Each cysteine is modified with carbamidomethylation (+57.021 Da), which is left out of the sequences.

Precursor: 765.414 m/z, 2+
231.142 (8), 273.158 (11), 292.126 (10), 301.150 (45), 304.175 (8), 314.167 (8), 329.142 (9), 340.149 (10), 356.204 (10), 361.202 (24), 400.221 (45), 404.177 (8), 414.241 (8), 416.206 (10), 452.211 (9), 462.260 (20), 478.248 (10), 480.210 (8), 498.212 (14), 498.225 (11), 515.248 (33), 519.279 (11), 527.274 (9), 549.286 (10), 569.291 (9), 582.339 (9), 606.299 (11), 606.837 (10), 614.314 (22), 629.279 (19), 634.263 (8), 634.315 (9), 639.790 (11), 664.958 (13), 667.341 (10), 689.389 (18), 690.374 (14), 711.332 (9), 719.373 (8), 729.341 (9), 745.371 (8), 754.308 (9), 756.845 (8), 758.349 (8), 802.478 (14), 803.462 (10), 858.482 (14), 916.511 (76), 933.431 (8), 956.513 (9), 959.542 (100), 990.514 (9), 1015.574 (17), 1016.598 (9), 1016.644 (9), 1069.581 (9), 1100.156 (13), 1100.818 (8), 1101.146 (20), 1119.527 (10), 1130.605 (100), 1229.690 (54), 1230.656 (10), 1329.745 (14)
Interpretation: SNVVDVNINLTDVK [very high]
Mods: none; Protein: Predicted metalloprotease, contains C-terminal PDZ domain (SAMN05444388_105107, A0A1M5NS18); Neutral mass: 1528.813 Da
Peak annotations:
* 273.158 = a3
* 301.150 = b3
* 361.202 = y3
* 400.221 = b4
* 462.260 = y4
* 498.225 = b5-NH3
* 515.248 = b5
* 606.837 = y11-NH3^2
* 614.314 = b6
* 689.389 = y6
* 711.332 = b7-NH3
* 802.478 = y7
* 916.511 = y8
* 1015.574 = y9
* 1130.605 = y10
* 1229.690 = y11

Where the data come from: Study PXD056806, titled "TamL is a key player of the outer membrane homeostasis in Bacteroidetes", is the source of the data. Material from Flavobacterium johnsoniae was analysed. Sample details: medium: CYE medium. The proteins underwent trypsin digestion. Acquisition was done on timsTOF Pro.